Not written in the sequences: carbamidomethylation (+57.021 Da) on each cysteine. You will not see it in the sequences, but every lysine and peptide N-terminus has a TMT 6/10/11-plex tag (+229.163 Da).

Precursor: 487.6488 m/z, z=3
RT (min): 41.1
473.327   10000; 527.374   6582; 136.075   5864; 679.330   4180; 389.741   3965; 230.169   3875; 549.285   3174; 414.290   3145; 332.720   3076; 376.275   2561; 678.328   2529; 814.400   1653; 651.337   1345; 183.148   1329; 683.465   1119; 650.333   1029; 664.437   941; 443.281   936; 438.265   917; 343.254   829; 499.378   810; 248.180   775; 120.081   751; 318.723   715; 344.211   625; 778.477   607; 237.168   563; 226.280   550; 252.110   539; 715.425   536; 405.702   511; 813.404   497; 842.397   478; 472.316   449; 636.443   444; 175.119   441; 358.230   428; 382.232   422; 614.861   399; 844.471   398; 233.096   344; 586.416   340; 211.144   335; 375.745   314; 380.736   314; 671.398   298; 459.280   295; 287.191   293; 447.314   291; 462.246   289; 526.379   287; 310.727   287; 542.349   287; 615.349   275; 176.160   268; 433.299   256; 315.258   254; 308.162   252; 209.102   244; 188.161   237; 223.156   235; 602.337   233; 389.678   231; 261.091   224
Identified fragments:
183.15 internal-PL-28
211.14 internal-PL
230.17 intact tag
237.17 y2^2+
252.11 internal-HN
315.26 a1
332.72 b4^2+
343.25 b1
376.28 y1
380.74 b5-18^2+
389.74 b5^2+
414.29 b2
438.27 b6^2+
462.25 internal-LHNP
473.33 y2
499.38 a3
527.37 b3
586.42 y3
664.44 b4
683.47 y4
778.48 b5
Ranking:
* LALHNPLPK	secure
Mods: only the fixed ones; Elemental formula: C63[13C]8H119N15[15N]2O15; Monoisotopic mass: 1459.9281 Da; Mass error: -2.4 ppm; Matched intensity: 55%; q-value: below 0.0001

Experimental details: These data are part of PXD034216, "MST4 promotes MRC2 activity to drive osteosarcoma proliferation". Sample organism: Homo sapiens. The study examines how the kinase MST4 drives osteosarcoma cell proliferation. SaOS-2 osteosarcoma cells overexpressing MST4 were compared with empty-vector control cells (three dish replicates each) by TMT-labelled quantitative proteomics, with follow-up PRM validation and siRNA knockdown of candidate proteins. Digestion was done with trypsin. Spectra from Orbitrap Fusion, fragmentation method HCD.